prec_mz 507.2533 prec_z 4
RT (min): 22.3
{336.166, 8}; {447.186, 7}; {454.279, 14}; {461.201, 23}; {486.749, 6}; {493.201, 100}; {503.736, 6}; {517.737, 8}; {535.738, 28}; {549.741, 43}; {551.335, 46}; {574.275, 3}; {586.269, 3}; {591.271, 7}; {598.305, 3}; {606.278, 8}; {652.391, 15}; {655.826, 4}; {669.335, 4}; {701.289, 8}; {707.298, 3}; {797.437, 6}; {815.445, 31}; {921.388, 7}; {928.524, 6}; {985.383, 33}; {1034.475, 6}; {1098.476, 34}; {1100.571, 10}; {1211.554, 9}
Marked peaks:
454.28,y4+
551.34,y5+ +P
652.39,y6+ +T
815.45,y7+ +Y
928.52,y8+ +I
707.30,b6+
985.38,b8+ +YD
493.20,b8++
1098.48,b9+ +L
549.74,b9++
1211.55,b10+ +I
606.28,b10++
797.44,y7-H2O+
921.39,b8-CH4SO+
1034.48,b9-CH4SO+
336.17,internal TPH
Possible peptides:
1. M(ox)HVEHGYDLIYTPHVAK (fairly confident)
Modifications: oxidation on M1
Formula: C92H136N24O26S
Explained intensity: 75%
Cleavages seen: 7 of 16
Precursor neutral mass: 2024.984 Da
Residues whose order the peaks leave open: M1-G6, Y7-D8, H14-K17

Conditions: The origin of the sample is Arabidopsis thaliana. Sample details: material: rosette leaf, StrepTactin affinity eluate. Protein cleavage by trypsin. The instrument in this experiment was Q Exactive.